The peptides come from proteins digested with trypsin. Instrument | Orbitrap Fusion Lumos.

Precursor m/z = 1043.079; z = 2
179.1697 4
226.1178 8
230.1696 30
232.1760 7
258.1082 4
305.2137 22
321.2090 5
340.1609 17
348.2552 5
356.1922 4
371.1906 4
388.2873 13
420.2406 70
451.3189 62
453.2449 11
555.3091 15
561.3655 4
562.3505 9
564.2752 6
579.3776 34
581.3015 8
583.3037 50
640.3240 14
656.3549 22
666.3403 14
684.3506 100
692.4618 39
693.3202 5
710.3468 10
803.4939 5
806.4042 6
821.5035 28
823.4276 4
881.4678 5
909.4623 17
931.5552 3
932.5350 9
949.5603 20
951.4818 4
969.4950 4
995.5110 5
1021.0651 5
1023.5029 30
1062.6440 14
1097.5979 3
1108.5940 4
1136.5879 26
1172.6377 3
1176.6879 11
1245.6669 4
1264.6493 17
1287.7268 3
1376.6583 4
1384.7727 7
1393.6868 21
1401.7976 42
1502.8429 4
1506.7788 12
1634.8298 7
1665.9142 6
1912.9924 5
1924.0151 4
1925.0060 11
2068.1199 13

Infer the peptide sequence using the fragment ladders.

Charge 2+ and m/z 1043.079 put the neutral mass of the precursor at 2084.143 Da.

y series from the C-terminal end, starting value H2O + H+ (19.018):
y1 451.3189: +432.3011 = K(+304.21)
y2 579.3776: +128.0587 = Q
y3 692.4618: +113.0842 = L/I
y4 821.5035: +129.0417 = E
y5 949.5603: +128.0568 = Q
y6 1062.6440: +113.0837 = L/I
y7 1176.6879: +114.0439 = N
y9 1401.7976: +225.1097 = a mass that would fit P + Q
y10 1502.8429: +101.0453 = T
y11 1665.9142: +163.0713 = Y
What remains between the final y ion and the whole peptide (MH+)? 419.24 = D with the terminal +304.21

The b-ion series, read from the N-terminus, with a start of 1.007 (one proton):
b1 420.2406: +419.2333 = D with the terminal +304.21
b2 583.3037: +163.0631 = Y
b3 684.3506: +101.0469 = T
b5 909.4623: +225.1117 = a mass that would fit P + Q
b6 1023.5029: +114.0406 = N
b7 1136.5879: +113.0850 = L/I
b8 1264.6493: +128.0614 = Q
b9 1393.6868: +129.0375 = E
b10 1506.7788: +113.0920 = L/I
b11 1634.8298: +128.0510 = Q
What remains between the final b ion and the whole peptide (MH+, less water)? 432.31 = K(+304.21)

The steps fix [TMTpro]-DYT[gap 225.1117]NLQELQK[TMTpro], where a mass stands for residues that they leave open. L = Leu or Ile.

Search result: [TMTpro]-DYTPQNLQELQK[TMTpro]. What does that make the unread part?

225.1117: PQ, 225.111 by calculation
The peptide's calculated mass is 2084.140 Da.

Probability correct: 99%
Annotated peaks:
226.12 → internal PQ
258.11 → internal QE
305.21 → intact tag
340.16 → internal PQN
356.19 → internal QNL
371.19 → internal LQE
420.24 → b1
451.32 → y1
453.24 → internal PQNL
555.31 → a2
561.37 → y2-18
562.35 → y2-17
579.38 → y2
581.30 → internal PQNLQ
583.30 → b2
656.35 → a3
666.34 → b3-18
684.35 → b3
692.46 → y3
710.35 → internal PQNLQE
803.49 → y4-18
821.50 → y4
881.47 → a5
909.46 → b5
931.56 → y5-18
932.54 → y5-17
949.56 → y5
995.51 → a6
1023.50 → b6
1062.64 → y6
1108.59 → a7
1136.59 → b7
1176.69 → y7
1264.65 → b8
1287.73 → y8-17
1376.66 → b9-17
1384.77 → y9-17
1393.69 → b9
1401.80 → y9
1502.84 → y10
1506.78 → b10
1634.83 → b11
1665.91 → y11